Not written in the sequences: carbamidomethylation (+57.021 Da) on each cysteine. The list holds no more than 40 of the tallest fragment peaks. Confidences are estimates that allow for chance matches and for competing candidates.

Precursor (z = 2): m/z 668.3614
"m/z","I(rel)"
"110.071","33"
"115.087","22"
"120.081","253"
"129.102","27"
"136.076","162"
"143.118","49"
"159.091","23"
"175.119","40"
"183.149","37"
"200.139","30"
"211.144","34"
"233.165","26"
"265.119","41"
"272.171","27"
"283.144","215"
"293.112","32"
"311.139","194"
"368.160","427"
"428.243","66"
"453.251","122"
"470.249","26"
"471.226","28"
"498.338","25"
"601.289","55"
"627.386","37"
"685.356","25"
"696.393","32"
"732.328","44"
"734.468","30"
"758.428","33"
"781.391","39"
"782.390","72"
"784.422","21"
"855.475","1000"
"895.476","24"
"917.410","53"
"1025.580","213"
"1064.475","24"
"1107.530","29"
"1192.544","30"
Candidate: YFGIPMEILPR
Confidence: confident
Modifications: none; Calculated monoisotopic mass: 1334.7057 Da; Error: +1.9 ppm; Bonds covered: 8 of 10; Measured neutral mass: 1334.708 Da
Identified fragments:
855.475 y7
368.160 b3
120.081 imm F
283.144 a2
1025.580 y9
311.139 b2
136.076 imm Y
428.243 y7^2
175.119 y1
627.386 y5
758.428 y6
471.226 IPME internal
272.171 y2
498.338 y4
Likely interfering peptide: LPITGDVIGAFGQMMSAHR/3 at m/z 667.67, with b2 211.144, y4 470.249, y5 601.289, b7 696.393, y6 732.328, y8 917.410, y9 1064.475

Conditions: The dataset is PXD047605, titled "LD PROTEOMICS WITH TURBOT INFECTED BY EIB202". organism=Scophthalmus maximus. Sample conditions: material: liver lipid droplets; time: 48 hours post-injection; treatment: PBS injection (control). Digestion enzyme: trypsin. MS instrument: Q Exactive HF | fragmentation: HCD.